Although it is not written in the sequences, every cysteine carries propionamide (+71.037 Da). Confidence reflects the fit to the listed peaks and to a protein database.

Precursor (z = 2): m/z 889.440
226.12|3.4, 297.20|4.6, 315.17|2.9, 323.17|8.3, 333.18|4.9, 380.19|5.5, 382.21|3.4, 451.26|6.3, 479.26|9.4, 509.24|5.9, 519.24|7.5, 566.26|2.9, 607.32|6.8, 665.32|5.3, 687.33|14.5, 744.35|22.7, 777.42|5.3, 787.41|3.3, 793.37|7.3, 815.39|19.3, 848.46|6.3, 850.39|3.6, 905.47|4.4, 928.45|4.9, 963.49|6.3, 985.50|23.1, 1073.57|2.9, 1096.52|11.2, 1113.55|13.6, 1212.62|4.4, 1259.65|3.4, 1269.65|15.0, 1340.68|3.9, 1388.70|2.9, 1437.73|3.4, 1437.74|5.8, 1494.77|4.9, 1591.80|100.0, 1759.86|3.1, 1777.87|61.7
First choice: GEPGPAGVQGLAGPAGEEGK
Confidence in the match: very strong
Intensity explained: 85%; Backbone bonds with an ion: 14 of 19; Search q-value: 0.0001; Observed mass: 1776.865 Da
Fragment assignments:
  1591.80 y(18)
  1777.87 precursor
  985.50 y(11)
  744.35 y(8)
  815.39 y(9)
  1269.65 y(14)
  687.33 y(7)
  1113.55 y(12)
  1096.52 y(12)-NH3
  479.26 PGPAGV internal
  323.17 PGPA internal
  519.24 y(5)
  793.37 b(9)
  963.49 b(11)
  509.24 b(6)
  665.32 b(8)
  333.18 y(3)
  1494.77 y(17)
  1212.62 y(13)
  1340.68 y(15)
  850.39 b(10)
  1437.73 y(16)
  1259.65 b(15)
  787.41 y(18)-H2O^2
  315.17 y(3)-H2O
  566.26 b(7)

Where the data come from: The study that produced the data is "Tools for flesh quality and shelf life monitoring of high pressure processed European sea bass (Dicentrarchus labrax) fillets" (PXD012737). The sample comes from Dicentrarchus labrax. The sample: run type: pooled QC. Peptides were generated by digestion with trypsin. The peptides were measured on TripleTOF 5600.